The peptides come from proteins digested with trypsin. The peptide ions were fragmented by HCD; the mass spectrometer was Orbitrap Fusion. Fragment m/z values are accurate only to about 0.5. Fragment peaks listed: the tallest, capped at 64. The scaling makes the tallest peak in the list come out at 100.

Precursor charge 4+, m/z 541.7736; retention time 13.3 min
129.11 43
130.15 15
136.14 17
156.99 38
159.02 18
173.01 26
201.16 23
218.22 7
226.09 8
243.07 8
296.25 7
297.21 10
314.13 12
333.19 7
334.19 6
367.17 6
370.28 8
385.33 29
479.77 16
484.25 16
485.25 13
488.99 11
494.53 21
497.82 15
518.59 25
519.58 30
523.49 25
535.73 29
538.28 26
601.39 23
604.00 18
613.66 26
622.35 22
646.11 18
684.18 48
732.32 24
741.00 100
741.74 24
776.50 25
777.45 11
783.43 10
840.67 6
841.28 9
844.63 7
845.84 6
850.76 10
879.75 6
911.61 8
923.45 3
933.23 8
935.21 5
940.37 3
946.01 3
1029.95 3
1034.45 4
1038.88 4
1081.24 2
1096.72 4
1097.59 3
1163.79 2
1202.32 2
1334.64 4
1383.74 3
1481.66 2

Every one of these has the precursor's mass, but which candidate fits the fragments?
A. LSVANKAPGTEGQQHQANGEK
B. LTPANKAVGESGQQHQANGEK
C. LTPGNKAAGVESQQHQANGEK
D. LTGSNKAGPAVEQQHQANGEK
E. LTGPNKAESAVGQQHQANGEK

A, namely LSVANKAPGTEGQQHQANGEK.

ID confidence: 0.99
Interpreted peaks:
* 741.00 = y14^2+
* 129.11 = y1-18
* 613.66 = y11^2+
* 173.01 = a2
* 776.50 = y15^2+
* 732.32 = y14-17^2+ or y14-18^2+
* 201.16 = b2
* 622.35 = y18^3+
* 494.53 = y14^3+
* 646.11 = y6
* 850.76 = b17-18^2+
* 783.43 = y7
* 911.61 = y8
* 933.23 = y18^2+
* 333.19 = y3
* 840.67 = y16^2+
* 1096.72 = y10
* 1383.74 = y13
* 1097.59 = y10 13C